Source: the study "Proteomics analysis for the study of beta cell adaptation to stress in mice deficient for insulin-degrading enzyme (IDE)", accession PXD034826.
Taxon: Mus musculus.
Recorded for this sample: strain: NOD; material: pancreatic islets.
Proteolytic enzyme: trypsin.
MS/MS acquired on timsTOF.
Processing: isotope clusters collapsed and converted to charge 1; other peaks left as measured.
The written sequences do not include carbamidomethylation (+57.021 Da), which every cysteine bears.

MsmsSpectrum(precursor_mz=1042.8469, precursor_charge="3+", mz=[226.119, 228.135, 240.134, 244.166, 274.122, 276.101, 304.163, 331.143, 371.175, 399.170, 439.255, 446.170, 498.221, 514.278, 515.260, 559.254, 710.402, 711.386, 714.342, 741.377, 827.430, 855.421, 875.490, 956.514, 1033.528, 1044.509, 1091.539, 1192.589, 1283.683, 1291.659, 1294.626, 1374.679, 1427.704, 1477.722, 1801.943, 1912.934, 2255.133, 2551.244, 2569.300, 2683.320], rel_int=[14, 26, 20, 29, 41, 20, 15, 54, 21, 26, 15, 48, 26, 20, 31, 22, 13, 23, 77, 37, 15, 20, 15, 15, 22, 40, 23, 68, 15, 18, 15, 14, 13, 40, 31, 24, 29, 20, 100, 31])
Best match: ICGLDPSSTLGIYFEVVNQHN(deam)APVPQGGR, 40%; ICGLDPSSTLGIYFEVVNQHNAPVPQ(deam)GGR, 40%; something else, 20%
Ion assignments for the first candidate: 274.122 is b2, 331.143 is b3, 446.170 is internal-CGLD, 514.278 is y5, 559.254 is b5, 710.402 is y7, 1033.528 is y10, 1044.509 is b10, 1192.589 is y22^2, 1374.679 is y13, 1912.934 is y17, 2551.244 is y24-17, 2683.320 is y25